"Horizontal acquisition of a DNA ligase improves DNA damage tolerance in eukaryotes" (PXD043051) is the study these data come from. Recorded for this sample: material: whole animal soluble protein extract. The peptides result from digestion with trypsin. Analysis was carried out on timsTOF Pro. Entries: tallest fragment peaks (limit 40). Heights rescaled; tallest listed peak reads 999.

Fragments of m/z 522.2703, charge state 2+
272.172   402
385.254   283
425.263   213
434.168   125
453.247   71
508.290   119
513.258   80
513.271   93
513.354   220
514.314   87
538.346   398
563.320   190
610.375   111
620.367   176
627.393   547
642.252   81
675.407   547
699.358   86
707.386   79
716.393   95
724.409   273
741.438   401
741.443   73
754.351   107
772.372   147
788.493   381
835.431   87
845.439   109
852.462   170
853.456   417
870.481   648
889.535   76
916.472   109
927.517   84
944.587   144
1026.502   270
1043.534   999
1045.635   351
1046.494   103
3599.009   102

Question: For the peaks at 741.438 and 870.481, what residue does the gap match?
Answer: Between the peaks lies a gap of 129.043, matching glutamate (E), for which the residue mass is 129.043.

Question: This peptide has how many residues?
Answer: Length: 8 residues.

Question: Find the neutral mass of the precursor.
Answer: Mass (neutral) 1042.526 Da, computed as (m/z − 1.00728) × 2.

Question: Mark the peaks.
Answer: 272.172 -> y2 +PR, 385.254 -> y3 +L, 513.354 -> y4 +K, 627.393 -> y5 +N, 741.438 -> y6 +N, 870.481 -> y7 +E, 772.372 -> b6, 610.375 -> y5-NH3, 724.409 -> y6-NH3, 852.462 -> y7-H2O, 853.456 -> y7-NH3, 642.252 -> b5-NH3, 754.351 -> b6-H2O, 513.258 -> precursor-H2O(2+), 1043.534 -> precursor

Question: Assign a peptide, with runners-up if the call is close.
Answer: [Acetyl]-MENNKLPR (firm, 99%)

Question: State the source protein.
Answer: NADP-dependent oxidoreductase domain-containing protein (JYZ213_LOCUS43599, A0A818PIP4, Adineta steineri), residues 1 to 8; the same sequence is also encoded elsewhere (other genes: 5).